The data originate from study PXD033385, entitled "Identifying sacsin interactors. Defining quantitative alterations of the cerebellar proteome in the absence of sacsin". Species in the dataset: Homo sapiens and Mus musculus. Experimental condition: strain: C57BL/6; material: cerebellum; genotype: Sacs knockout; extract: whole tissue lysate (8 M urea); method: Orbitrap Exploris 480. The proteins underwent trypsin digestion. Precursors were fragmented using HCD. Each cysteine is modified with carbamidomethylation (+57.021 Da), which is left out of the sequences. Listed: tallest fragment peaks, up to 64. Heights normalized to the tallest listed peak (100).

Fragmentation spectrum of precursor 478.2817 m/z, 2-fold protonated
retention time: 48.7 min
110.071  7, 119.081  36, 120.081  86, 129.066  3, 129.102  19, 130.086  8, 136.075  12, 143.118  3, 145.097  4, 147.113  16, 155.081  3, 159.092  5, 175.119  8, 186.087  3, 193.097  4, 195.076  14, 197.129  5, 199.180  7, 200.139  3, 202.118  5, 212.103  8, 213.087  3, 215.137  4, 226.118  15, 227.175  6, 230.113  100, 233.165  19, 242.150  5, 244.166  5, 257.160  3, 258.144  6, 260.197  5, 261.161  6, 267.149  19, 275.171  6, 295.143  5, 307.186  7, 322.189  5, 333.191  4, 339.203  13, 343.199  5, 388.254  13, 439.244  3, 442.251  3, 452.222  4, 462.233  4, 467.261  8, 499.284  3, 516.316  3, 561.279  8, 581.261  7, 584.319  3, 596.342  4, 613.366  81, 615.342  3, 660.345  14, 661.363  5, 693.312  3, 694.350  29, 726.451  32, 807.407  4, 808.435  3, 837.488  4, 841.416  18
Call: TQIPQIQK
Estimated probability: 0.99
Modifications: none
Chemical formula: C42H74N12O13
Monoisotopic mass: 954.5498 Da
Mass error: -1.0 ppm
Bond coverage: 6 of 7
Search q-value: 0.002
Measured neutral mass: 954.549 Da
Marked peaks: y1 = 147.113, y2 = 275.171, y3 = 388.254, y4 = 516.316, y5 = 613.366, y5++ = 307.186, y6 = 726.451, b2 = 230.113, b3 = 343.199, y1-H2O = 129.102, y1-NH3 = 130.086, y2-H2O = 257.160, y2-NH3 = 258.144, y4-NH3 = 499.284, y5-NH3 = 596.342, y7-NH3 = 837.488, b2-H2O = 212.103, b2-NH3 = 213.087, a2 = 202.118, int QIP = 339.203, int QIPQ = 467.261